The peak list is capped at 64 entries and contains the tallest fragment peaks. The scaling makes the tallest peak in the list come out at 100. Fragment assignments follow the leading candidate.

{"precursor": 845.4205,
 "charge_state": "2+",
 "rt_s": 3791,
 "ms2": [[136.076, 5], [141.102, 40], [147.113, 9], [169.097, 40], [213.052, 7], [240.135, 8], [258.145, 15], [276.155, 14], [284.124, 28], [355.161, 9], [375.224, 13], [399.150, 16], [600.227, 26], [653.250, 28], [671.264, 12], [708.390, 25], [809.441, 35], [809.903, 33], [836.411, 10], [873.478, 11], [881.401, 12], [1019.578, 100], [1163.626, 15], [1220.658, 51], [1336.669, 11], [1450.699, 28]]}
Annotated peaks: immonium Y = 136.076; a_2+ = 141.102; y_1+ = 147.113; b_2+ = 169.097; b_3+ = 240.135; y_2-H2O+ = 258.145; y_2+ = 276.155; PAD internal = 284.124; b_4+ = 355.161; y_3+ = 375.224; PADD internal = 399.150; b_8-H2O+ = 653.250; b_8+ = 671.264; y_6+ = 708.390; y_7+ = 809.441; y_16++ = 809.903; prec-H2O++ = 836.411; b_10+ = 881.401; y_9+ = 1019.578; y_11+ = 1163.626; y_12+ = 1220.658; y_14+ = 1450.699
Assignment: APADDGGSPITGYLVEK - 99%
Formula: C74H116N18O27 | Precursor error: +0.4 ppm | Matched intensity: 91% | Bond coverage: 12 of 16 | Neutral mass: 1688.826 Da

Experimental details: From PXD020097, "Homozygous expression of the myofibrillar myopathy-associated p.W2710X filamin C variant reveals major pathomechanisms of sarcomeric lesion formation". Sampled organism(s): Mus musculus. Conditions of this sample: material: soleus muscle fiber sarcoplasm, laser-microdissected; extract: tryptic digest. The peptides result from digestion with trypsin. Measured on Q Exactive.